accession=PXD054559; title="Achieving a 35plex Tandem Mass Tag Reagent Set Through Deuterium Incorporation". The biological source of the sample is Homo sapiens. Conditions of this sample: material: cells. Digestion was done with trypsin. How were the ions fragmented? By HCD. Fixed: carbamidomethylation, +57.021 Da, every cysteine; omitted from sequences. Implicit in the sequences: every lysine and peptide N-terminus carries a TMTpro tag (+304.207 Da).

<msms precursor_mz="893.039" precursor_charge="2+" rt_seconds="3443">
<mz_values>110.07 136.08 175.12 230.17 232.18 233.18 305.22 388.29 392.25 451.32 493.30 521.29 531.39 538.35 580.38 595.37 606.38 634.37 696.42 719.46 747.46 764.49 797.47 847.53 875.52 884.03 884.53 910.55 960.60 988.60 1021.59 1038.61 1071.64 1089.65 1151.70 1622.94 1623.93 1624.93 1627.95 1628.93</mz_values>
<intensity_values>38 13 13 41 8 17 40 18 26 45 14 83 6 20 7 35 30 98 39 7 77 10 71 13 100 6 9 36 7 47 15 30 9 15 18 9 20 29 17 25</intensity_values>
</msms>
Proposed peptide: SEIIQITTGSK
Conf.: very strong, 99%
Calculated monoisotopic mass: 1784.0541 Da; Share of listed intensity explained: 75%; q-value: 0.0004; Source protein: DNA repair protein RAD51 homolog 1 (RAD51, Q06609)
Labelled peaks: {"y1": 451.32, "y2": 538.35, "y3": 595.37, "y4": 696.42, "y5": 797.47, "y6": 910.55, "y7": 1038.61, "y8": 1151.70, "b1": 392.25, "b2": 521.29, "b3": 634.37, "b4": 747.46, "b5": 875.52, "b6": 988.60, "b7": 1089.65, "y7-NH3": 1021.59, "b7-H2O": 1071.64, "a2": 493.30, "a3": 606.38, "a4": 719.46, "a6": 960.60, "p-H2O++": 884.03, "p-NH3++": 884.53, "cleaved tag": 305.22}